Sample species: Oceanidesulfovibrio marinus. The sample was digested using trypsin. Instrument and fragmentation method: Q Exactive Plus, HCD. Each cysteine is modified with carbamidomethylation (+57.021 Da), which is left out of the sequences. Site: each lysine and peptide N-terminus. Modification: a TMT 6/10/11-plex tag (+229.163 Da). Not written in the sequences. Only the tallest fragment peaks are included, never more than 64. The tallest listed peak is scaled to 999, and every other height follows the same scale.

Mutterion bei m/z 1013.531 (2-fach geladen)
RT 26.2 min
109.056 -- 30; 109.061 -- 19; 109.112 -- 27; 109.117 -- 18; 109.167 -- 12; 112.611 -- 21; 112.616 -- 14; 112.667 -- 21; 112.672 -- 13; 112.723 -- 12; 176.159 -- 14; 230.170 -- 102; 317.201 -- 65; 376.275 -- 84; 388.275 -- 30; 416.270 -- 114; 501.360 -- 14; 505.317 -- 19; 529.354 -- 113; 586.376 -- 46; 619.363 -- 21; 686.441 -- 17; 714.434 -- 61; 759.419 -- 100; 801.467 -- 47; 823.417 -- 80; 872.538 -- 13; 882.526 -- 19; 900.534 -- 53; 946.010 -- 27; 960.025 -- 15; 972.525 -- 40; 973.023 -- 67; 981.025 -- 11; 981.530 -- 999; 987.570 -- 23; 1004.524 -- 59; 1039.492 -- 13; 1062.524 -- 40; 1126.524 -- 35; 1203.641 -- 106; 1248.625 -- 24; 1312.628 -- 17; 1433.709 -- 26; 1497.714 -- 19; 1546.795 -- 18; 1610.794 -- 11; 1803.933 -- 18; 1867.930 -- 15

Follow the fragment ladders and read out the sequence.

Neutral mass 2025.047 Da (precursor m/z 1013.531, 2+).

y ladder as read from the C-terminus, with water plus a proton (19.018) as the base:
y1 376.275: +357.257 = K(+229.16)
y2 505.317: +129.042 = E
y3 619.363: +114.046 = N
y5 823.417: +204.054 = a gap consistent with G + M(+15.99)
y7 1039.492: +216.075 = a gap consistent with D + T, or E + S
y8 1126.524: +87.032 = S
y10 1312.628: +186.104 = a gap consistent with S + V
y12 1497.714: +185.086 = a gap consistent with A + N, or G + Q
y13 1610.794: +113.080 = L/I
Last y ion to MH+: 415.26 = a gap consistent with W, or S + V, after taking off the terminal +229.16

From a start of one proton (1.007), the b ions read from the N-terminal end:
b1 317.201: +316.194 = S with the terminal +229.16
b2 416.270: +99.069 = V
b3 529.354: +113.084 = L/I
b4 586.376: +57.022 = G
b5 714.434: +128.058 = Q
b6 801.467: +87.033 = S
b7 900.534: +99.067 = V
b8 987.570: +87.036 = S
b10 1203.641: +216.071 = a gap consistent with D + T, or E + S

That gives SVLGQSVS[216.071 Da][204.054 Da]NEK; these steps do not settle the rest. Mass does not tell L from I, so L stands for either.

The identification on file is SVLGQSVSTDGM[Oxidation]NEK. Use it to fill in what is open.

216.071: TD, 216.075 by calculation
204.054: GM[Oxidation], 204.057 by calculation
The whole peptide comes to 2025.045 Da, against 2025.047 measured.

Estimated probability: 99%
Identified fragments: [(230.170, "whole tag"), (317.201, "b1"), (376.275, "y1"), (388.275, "a2"), (416.270, "b2"), (501.360, "a3"), (505.317, "y2"), (529.354, "b3"), (586.376, "b4"), (619.363, "y3"), (686.441, "a5"), (714.434, "b5"), (759.419, "y5-CH4SO"), (801.467, "b6"), (823.417, "y5"), (872.538, "a7"), (882.526, "b7-H2O"), (900.534, "b7"), (981.530, "p-CH4SO 2+"), (987.570, "b8"), (1004.524, "p-H2O 2+"), (1039.492, "y7"), (1062.524, "y8-CH4SO"), (1126.524, "y8"), (1203.641, "b10"), (1248.625, "y10-CH4SO"), (1312.628, "y10"), (1433.709, "y12-CH4SO"), (1497.714, "y12"), (1546.795, "y13-CH4SO"), (1610.794, "y13")]